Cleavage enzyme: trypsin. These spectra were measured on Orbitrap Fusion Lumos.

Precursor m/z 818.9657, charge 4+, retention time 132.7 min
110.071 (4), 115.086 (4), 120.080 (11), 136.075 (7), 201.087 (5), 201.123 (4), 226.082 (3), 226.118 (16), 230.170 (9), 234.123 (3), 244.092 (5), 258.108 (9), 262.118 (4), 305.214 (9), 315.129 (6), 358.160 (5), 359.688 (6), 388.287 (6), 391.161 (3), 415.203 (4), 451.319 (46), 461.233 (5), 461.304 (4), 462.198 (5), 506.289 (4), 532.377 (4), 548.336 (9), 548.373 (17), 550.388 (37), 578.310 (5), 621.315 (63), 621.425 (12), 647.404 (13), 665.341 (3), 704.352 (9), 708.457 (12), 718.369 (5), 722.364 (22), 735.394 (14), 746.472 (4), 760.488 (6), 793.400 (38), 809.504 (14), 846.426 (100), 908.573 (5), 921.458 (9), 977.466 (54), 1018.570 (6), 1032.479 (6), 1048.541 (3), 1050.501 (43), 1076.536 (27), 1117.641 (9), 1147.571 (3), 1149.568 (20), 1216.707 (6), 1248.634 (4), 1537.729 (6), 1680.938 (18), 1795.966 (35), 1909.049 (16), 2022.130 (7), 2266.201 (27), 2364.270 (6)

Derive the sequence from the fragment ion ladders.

Precursor m/z 818.9657 at 4+ works out to 3271.834 Da neutral mass.

Series: y; read from: C-terminus; start: water plus a proton (19.018):
y1 451.319: +432.301 = K(+304.21)
y2 550.388: +99.069 = V
y3 621.425: +71.037 = A
y4 708.457: +87.032 = S
y5 809.504: +101.047 = T
y6 908.573: +99.069 = V
Gap between the last y ion and the whole peptide (MH+): 2364.27 = an unresolved gap

b-ion series, N-terminus onward, starting at 1.007 (a proton):
b 578.310: +577.303 = a gap consistent with C(+57.02) + L/I, or S + W, after taking off the terminal +304.21
b 665.341: +87.031 = S
b 722.364: +57.023 = G
b 793.400: +71.036 = A
b 921.458: +128.058 = Q
b 1050.501: +129.043 = E
b 1149.568: +99.067 = V
b 1248.634: +99.066 = V
b 1680.938: +432.304 = K(+304.21)
b 1795.966: +115.028 = D
b 1909.049: +113.083 = L/I
b 2022.130: +113.081 = L/I
b 2266.201: +244.071 = a gap consistent with D + E, or M(+15.99) + P

Joining the ladders at b 2266.201 and y 908.573: 99.07 = V

So far the sequence reads [gap 577.303]SGAQEVVK(tmtpro)DLL[gap 244.071]VVTSAVK(tmtpro), with masses in place of the unread parts. L is written for L/I.

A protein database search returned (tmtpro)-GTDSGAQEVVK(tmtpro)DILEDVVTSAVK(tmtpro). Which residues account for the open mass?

The gap of 577.303 is (tmtpro)-GTD, calculated 577.303.
The gap of 244.071 is ED, calculated 244.070.
Its calculated mass is 3271.833 Da, and the precursor gives 3271.834.

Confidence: confident
Labelled peaks: 201.123 -> int(VT), 258.108 -> int(QE), 305.214 -> intact tag, 358.160 -> int(LED), 451.319 -> y1+, 532.377 -> y2-H2O+, 548.336 -> int(K(tmtpro)D), 550.388 -> y2+, 578.310 -> b3+, 621.425 -> y3+, 647.404 -> int(VK(tmtpro)D), 665.341 -> b4+, 704.352 -> b5-H2O+, 708.457 -> y4+, 722.364 -> b5+, 746.472 -> int(VVK(tmtpro)D), 760.488 -> int(EVVK(tmtpro)), 793.400 -> b6+, 809.504 -> y5+, 908.573 -> y6+, 921.458 -> b7+, 1050.501 -> b8+, 1149.568 -> b9+, 1248.634 -> b10+, 1680.938 -> b11+, 1795.966 -> b12+, 1909.049 -> b13+, 2022.130 -> b14+, 2266.201 -> b16+